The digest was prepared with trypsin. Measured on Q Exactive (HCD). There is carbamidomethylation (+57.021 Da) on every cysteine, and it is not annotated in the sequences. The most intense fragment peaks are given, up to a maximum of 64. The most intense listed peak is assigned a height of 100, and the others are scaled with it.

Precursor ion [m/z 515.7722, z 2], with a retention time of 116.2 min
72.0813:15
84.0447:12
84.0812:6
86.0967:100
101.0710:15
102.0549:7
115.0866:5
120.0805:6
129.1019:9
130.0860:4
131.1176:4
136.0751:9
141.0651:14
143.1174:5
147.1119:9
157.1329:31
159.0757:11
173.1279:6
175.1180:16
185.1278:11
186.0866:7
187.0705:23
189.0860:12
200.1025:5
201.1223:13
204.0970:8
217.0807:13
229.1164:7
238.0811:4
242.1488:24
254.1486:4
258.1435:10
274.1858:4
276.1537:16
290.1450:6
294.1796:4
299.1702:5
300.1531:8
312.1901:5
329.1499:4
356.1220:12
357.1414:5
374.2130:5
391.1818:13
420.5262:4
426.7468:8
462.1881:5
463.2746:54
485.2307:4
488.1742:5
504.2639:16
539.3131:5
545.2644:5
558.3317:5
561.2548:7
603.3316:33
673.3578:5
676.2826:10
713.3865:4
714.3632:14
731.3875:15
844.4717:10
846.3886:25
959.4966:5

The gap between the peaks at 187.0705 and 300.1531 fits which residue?
Gap: 113.0826 | Match: leucine or isoleucine (L/I) | Residue mass: 113.0841

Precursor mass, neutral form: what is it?
It is 1029.530 Da, since (m/z − 1.00728) × 2 gives that value.

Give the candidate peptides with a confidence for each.
ADLQVLDEK (confident)

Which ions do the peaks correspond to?
y1 (147.1119); y2 (276.1537); y3 (391.1818); y4 (504.2639); y5 (603.3316); y6 (731.3875); y7 (844.4717); y8 (959.4966); b2 (187.0705); b3 (300.1531); y1-H2O (129.1019); y1-NH3 (130.0860); y2-H2O (258.1435); y6-NH3 (714.3632); a2 (159.0757); int. DL-CO (201.1223); int. DL (229.1164); int. LQ (242.1488); Imm-V (72.0813); Imm-E-H2O (84.0447); Imm-K-NH3 (84.0812); Imm-L/I (86.0967); Imm-Q (101.0710); Imm-E (102.0549)

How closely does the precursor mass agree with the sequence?
Calculation gives m/z 515.7744, hence an error of -4.3 ppm.

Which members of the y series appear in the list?
y1, y2, y3, y4, y5, y6, y7 and y8.

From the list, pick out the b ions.
b2 and b3.

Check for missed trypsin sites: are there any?
None present.